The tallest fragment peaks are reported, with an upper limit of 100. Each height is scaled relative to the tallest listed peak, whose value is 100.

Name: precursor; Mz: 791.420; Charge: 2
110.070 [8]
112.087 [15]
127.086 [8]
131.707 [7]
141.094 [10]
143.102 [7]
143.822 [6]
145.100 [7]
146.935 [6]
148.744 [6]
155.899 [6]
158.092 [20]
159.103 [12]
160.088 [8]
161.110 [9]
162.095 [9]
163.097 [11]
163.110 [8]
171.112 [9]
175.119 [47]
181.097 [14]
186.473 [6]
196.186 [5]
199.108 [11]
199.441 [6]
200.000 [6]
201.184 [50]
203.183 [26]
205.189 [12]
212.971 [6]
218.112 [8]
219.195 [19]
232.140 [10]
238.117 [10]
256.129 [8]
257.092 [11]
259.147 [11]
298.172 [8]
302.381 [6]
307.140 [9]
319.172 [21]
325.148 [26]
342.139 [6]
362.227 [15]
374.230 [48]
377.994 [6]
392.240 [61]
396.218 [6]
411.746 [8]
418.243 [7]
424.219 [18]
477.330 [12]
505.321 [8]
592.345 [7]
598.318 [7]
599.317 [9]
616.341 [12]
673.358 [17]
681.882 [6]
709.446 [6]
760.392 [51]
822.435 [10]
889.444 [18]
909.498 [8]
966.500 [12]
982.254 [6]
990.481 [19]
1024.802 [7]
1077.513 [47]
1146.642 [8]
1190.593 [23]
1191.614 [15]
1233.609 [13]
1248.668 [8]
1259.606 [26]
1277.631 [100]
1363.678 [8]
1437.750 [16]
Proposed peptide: [+304.2054]-SISTESGPTVSGR (high)
Mods: an iTRAQ 8-plex tag on the N-terminus
Formula: C58[13C]7H112N19[15N]O25
Bond coverage: 11 of 12
Precursor neutral mass: 1580.825 Da
Marked peaks:
| m/z | ion |
|---|---|
| 392.240 | b1 |
| 760.392 | y8 |
| 175.119 | y1 |
| 1077.513 | y11 |
| 1190.593 | y12 |
| 319.172 | y3 |
| 158.092 | y1-NH3 |
| 990.481 | y10 |
| 889.444 | y9 |
| 673.358 | y7 |
| 1191.614 | y12 isotope |
| 112.087 | immonium R-NH3 |
| 477.330 | a2 |
| 966.500 | b7 |
| 616.341 | y6 |
| 232.140 | y2 |
| 822.435 | b5 |
| 238.117 | internal-GPT-H2O |
| 599.317 | y6-NH3 |
| 909.498 | b6 |
| 505.321 | b2 |
| 298.172 | internal-PTV |
| 256.129 | internal-GPT |
| 418.243 | y4 |
| 598.318 | y6-H2O |
| 592.345 | b3 |

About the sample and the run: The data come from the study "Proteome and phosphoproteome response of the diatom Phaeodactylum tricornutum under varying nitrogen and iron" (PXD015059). Organism(s): Phaeodactylum tricornutum. The sample: material: cells; fraction: fraction 2. Instrument of acquisition: LTQ Orbitrap Velos.